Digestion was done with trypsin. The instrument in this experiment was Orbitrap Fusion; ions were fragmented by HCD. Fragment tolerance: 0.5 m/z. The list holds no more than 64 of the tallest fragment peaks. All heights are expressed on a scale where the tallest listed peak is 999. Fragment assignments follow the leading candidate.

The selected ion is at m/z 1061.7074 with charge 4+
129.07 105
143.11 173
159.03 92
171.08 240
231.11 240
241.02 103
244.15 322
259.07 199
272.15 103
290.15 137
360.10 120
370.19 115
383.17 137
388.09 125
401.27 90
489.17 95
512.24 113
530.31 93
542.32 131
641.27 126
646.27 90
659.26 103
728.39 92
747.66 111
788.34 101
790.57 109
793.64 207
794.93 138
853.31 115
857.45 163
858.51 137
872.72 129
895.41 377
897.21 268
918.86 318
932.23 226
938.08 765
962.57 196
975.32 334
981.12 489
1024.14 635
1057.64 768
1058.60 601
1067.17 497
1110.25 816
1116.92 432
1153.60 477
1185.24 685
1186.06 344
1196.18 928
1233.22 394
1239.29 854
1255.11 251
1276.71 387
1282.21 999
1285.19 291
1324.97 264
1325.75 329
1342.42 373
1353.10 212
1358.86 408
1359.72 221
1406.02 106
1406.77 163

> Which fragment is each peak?
1282.21,y34+++
1196.18,y32+++
1239.29,y33+++
1110.25,y30+++
938.08,y26+++
1185.24,y21++
1024.14,y28+++
1067.17,y29+++
981.12,y27+++
1358.86,b25++ or y36+++
895.41,y24+++
1342.42,y24++
244.15,y2+
918.86,y25+++ or y16++
1285.19,y23++
1324.97,y35+++
171.08,b2+
793.64,y14++
962.57,y17++
143.11,a2+
857.45,y8+
383.17,b4-H2O+
542.32,y5+
641.27,b6-H2O+
512.24,b5-H2O+
747.66,y20+++
790.57,y21+++
1406.02,y26++
129.07,y1-H2O+
659.26,b6+
272.15,b3+
788.34,b7+
530.31,b5+
728.39,y7+
159.03,immonium W
401.27,b4+

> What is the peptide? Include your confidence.
1. VATEEEEEEEEEGANSIEDSNSNHGNRNTWEGEIGQPK (prob. 0.99)